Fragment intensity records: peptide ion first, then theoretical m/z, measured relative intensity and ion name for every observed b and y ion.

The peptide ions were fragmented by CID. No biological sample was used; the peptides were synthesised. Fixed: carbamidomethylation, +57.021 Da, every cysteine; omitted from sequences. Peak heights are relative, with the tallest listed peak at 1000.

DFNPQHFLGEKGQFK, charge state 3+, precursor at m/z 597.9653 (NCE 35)
211.624: 6 "y3^2"
240.134: 4 "y4^2"
263.103: 68 "b2"
294.181: 13 "y2"
304.182: 10 "y5^2"
368.703: 4 "y6^2"
370.162: 8 "b6^2"
377.146: 31 "b3"
397.214: 11 "y7^2"
422.240: 7 "y3"
443.696: 8 "b7^2"
453.756: 19 "y8^2"
479.261: 35 "y4"
500.238: 34 "b8^2"
527.290: 41 "y9^2"
528.749: 37 "b9^2"
593.270: 3 "b10^2"
595.819: 1 "y10^2"
607.356: 18 "y5"
657.317: 6 "b11^2"
685.828: 15 "b12^2"
708.375: 1000 "y12^2"
736.399: 14 "y6"
739.316: 16 "b6"
749.857: 28 "b13^2"
765.397: 425 "y13^2"
793.420: 40 "y7"
823.392: 154 "b14^2"
838.931: 10 "y14^2"
886.384: 16 "b7"
906.504: 14 "y8"
999.468: 15 "b8"
1053.573: 10 "y9"
1056.490: 3 "b9"
1185.532: 3 "b10"
1190.632: 6 "y10"
1313.627: 1 "b11"

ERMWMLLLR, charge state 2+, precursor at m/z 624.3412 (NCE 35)
175.119: 10 "y1"
286.151: 36 "b2"
288.203: 31 "y2"
323.209: 1 "y5^2"
367.659: 5 "b5^2"
401.287: 64 "y3"
416.249: 4 "y6^2"
417.191: 12 "b3"
424.201: 13 "b6^2"
480.743: 24 "b7^2"
514.371: 69 "y4"
537.285: 19 "b8^2"
559.820: 1000 "y8^2"
603.271: 49 "b4"
645.412: 87 "y5"
734.311: 25 "b5"
831.491: 134 "y6"
847.395: 60 "b6"
960.479: 108 "b7"
962.531: 195 "y7"
1073.563: 147 "b8"
1118.633: 6 "y8"

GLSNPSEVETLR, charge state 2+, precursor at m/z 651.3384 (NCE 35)
258.145: 25 "b3"
288.203: 24 "y2"
372.188: 68 "b4"
373.706: 1 "y6^2"
389.251: 91 "y3"
417.222: 4 "y7^2"
465.748: 372 "y8^2"
469.241: 21 "b5"
518.293: 218 "y4"
522.770: 181 "y9^2"
556.273: 14 "b6"
566.286: 138 "y10^2"
617.362: 250 "y5"
622.828: 14 "y11^2"
685.315: 49 "b7"
746.404: 75 "y6"
784.384: 60 "b8"
833.436: 117 "y7"
913.426: 52 "b9"
930.489: 1000 "y8"
1014.474: 13 "b10"
1044.532: 87 "y9"
1127.558: 22 "b11"
1131.564: 78 "y10"

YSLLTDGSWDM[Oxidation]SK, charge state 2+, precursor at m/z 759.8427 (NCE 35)
234.145: 22 "y2"
251.103: 22 "b2"
364.187: 113 "b3"
381.180: 58 "y3"
385.163: 6 "y6^2"
471.187: 18 "y8^2"
477.271: 118 "b4"
496.207: 153 "y4"
521.711: 22 "y9^2"
578.253: 124 "y10^2"
578.318: 124 "b5"
634.795: 135 "y11^2"
682.286: 159 "y5"
693.345: 280 "b6"
769.319: 66 "y6"
826.340: 437 "y7"
837.399: 40 "b8"
941.367: 1000 "y8"
1023.478: 41 "b9"
1042.415: 941 "y9"
1138.505: 50 "b10"
1155.499: 322 "y10"
1268.583: 69 "y11"
1285.541: 27 "b11"
1355.615: 6 "y12"
1372.573: 33 "b12"

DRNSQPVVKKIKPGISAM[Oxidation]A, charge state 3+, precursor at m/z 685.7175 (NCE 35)
237.090: 95 "y2"
237.109: 95 "b4^2"
272.135: 69 "b2"
301.138: 77 "b5^2"
308.127: 71 "y3"
349.664: 88 "b6^2"
386.178: 74 "b3"
395.159: 57 "y4"
399.199: 93 "b7^2"
452.252: 36 "y9^2"
473.210: 81 "b4"
508.244: 155 "y5"
516.299: 162 "y10^2"
565.265: 97 "y6"
576.828: 598 "b10^2"
580.347: 255 "y11^2"
601.269: 356 "b5"
629.881: 394 "y12^2"
633.370: 697 "b11^2"
662.318: 1000 "y7"
679.415: 296 "y13^2"
697.417: 256 "b12^2"
727.942: 93 "y14^2"
745.944: 121 "b13^2"
774.454: 139 "b14^2"
790.413: 205 "y8"
797.390: 370 "b7"
830.996: 393 "b15^2"
874.513: 453 "b16^2"
892.509: 120 "y17^2"
896.458: 379 "b8"
903.497: 308 "y9"
910.031: 697 "b17^2"
970.559: 52 "y18^2"
983.549: 96 "b18^2"
1024.553: 213 "b9"
1031.592: 270 "y10"
1152.648: 102 "b10"
1159.687: 55 "y11"
1258.755: 46 "y12"
1265.732: 25 "b11"
1357.824: 11 "y13"
1748.018: 10 "b16"

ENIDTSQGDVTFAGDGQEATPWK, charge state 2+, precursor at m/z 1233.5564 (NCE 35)
430.245: 448 "y3"
472.204: 25 "b4"
531.293: 147 "y4"
580.273: 11 "y11^2"
602.330: 14 "y5"
653.807: 98 "y12^2"
660.284: 15 "b6"
704.331: 47 "y13^2"
731.372: 156 "y6"
788.342: 44 "b7"
811.378: 15 "y15^2"
839.889: 43 "y16^2"
845.364: 93 "b8"
859.431: 18 "y7"
903.918: 23 "y17^2"
916.452: 435 "y8"
947.434: 17 "y18^2"
960.391: 57 "b9"
1031.479: 240 "y9"
1055.472: 252 "y20^2"
1059.459: 180 "b10"
1088.501: 1000 "y10"
1159.538: 944 "y11"
1160.507: 459 "b11"
1169.035: 289 "y22^2"
1306.606: 679 "y12"
1307.575: 369 "b12"
1378.612: 249 "b13"
1407.654: 865 "y13"
1435.634: 49 "b14"
1506.722: 446 "y14"
1550.661: 32 "b15"
1621.749: 36 "y15"
1678.771: 203 "y16"
1806.829: 155 "y17"
1864.783: 31 "b18"
1893.861: 171 "y18"
1935.820: 128 "b19"
1994.909: 23 "y19"

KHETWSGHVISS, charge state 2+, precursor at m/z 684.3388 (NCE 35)
193.082: 4 "y2"
266.161: 16 "b2"
300.161: 116 "y6^2"
306.166: 13 "y3"
385.185: 40 "b6^2"
395.204: 36 "b3"
405.234: 298 "y4"
482.225: 62 "b8^2"
487.241: 62 "y9^2"
496.251: 65 "b4"
531.759: 48 "b9^2"
542.293: 96 "y5"
588.301: 165 "b10^2"
599.315: 205 "y6"
620.291: 172 "y11^2"
631.817: 1000 "b11^2"
682.331: 2 "b5"
686.347: 12 "y7"
769.363: 43 "b6"
826.384: 104 "b7"
872.426: 48 "y8"
963.443: 290 "b8"
973.474: 92 "y9"
1062.512: 28 "b9"
1102.516: 9 "y10"
1175.596: 19 "b10"
1239.575: 65 "y11"
1262.628: 5 "b11"

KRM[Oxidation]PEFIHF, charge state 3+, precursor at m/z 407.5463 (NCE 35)
143.105: 1 "b2^2"
166.086: 424 "y1"
208.618: 44 "y3^2"
216.623: 13 "b3^2"
265.149: 7 "b4^2"
282.152: 32 "y4^2"
285.203: 32 "b2"
303.145: 98 "y2"
329.671: 70 "b5^2"
346.674: 11 "y5^2"
395.200: 94 "y6^2"
403.205: 2 "b6^2"
416.229: 58 "y3"
432.239: 19 "b3"
459.747: 267 "b7^2"
468.718: 72 "y7^2"
528.276: 1000 "b8^2"
529.292: 697 "b4"
546.768: 150 "y8^2"
563.298: 245 "y4"
658.334: 10 "b5"
692.340: 16 "y5"
789.393: 48 "y6"
805.403: 4 "b6"
918.487: 11 "b7"
936.428: 1 "y7"

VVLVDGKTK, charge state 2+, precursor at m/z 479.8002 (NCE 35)
147.113: 5 "y1"
199.144: 281 "b2"
217.142: 1 "y4^2"
248.160: 16 "y2"
312.228: 163 "b3"
324.190: 1 "y6^2"
356.224: 1 "b7^2"
376.255: 8 "y3"
380.732: 479 "y7^2"
411.297: 39 "b4"
430.266: 142 "y8^2"
433.277: 81 "y4"
526.324: 34 "b5"
548.304: 278 "y5"
583.345: 6 "b6"
647.372: 358 "y6"
711.440: 20 "b7"
760.456: 1000 "y7"
812.488: 29 "b8"
859.525: 23 "y8"

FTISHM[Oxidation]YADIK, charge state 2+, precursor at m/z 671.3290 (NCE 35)
249.123: 59 "b2"
260.197: 463 "y2"
305.166: 3 "y5^2"
362.207: 18 "b3"
367.171: 10 "b6^2"
375.224: 37 "y3"
378.683: 12 "y6^2"
446.261: 53 "y4"
447.213: 40 "y7^2"
449.239: 22 "b4"
484.221: 2 "b8^2"
490.729: 94 "y8^2"
547.271: 325 "y9^2"
586.298: 53 "b5"
597.795: 80 "y10^2"
598.276: 44 "b10^2"
609.324: 138 "y5"
733.334: 66 "b6"
756.360: 109 "y6"
893.419: 126 "y7"
896.397: 76 "b7"
967.434: 77 "b8"
980.451: 281 "y8"
1082.461: 1000 "b9"
1093.535: 68 "y9"
1194.582: 26 "y10"
1195.545: 157 "b10"